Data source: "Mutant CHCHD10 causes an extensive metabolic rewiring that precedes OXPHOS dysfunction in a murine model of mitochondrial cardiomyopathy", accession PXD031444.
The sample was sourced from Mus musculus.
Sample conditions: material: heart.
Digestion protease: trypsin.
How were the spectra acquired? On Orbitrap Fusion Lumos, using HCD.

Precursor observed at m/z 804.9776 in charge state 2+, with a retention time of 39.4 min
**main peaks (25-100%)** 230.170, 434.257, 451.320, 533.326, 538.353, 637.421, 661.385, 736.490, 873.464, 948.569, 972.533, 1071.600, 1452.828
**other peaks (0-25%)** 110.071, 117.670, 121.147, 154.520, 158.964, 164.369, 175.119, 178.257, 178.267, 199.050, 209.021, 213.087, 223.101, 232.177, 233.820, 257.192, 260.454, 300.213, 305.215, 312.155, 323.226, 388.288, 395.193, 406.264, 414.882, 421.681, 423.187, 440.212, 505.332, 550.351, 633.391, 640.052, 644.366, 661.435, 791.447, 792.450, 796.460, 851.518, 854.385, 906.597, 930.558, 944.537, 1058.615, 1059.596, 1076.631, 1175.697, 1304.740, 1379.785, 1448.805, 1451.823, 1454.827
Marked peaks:
213.087  internal-PD
305.215  cleaved tag
312.155  internal-PDV
406.264  a1
434.257  b1
440.212  internal-VQPD
451.320  y1
505.332  a2
533.326  b2
538.353  y2
633.391  a3
637.421  y3
661.385  b3
736.490  y4
796.460  prec-NH3^2+
851.518  y5
873.464  b5
930.558  y6-H2O
944.537  a6
948.569  y6
972.533  b6
1058.615  y7-H2O
1059.596  y7-NH3
1071.600  b7
1076.631  y7
1175.697  y8
Suggested sequence: [TMTpro]-EVQPDVVSK[TMTpro]
Confidence in the match: 99%
Modified residues: a TMTpro tag on the N-terminus and a TMTpro tag on K9 | Molecular formula: C59[13C]14H123N13[15N]4O22 | Calculated monoisotopic mass: 1607.9380 Da | Error: +1.7 ppm | Intensity explained: 74% | Bonds covered: 8 of 8 | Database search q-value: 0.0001 | Protein match: Lipoyl synthase, mitochondrial (Lias, Q99M04) | Location: 266-274 | Observed mass: 1607.941 Da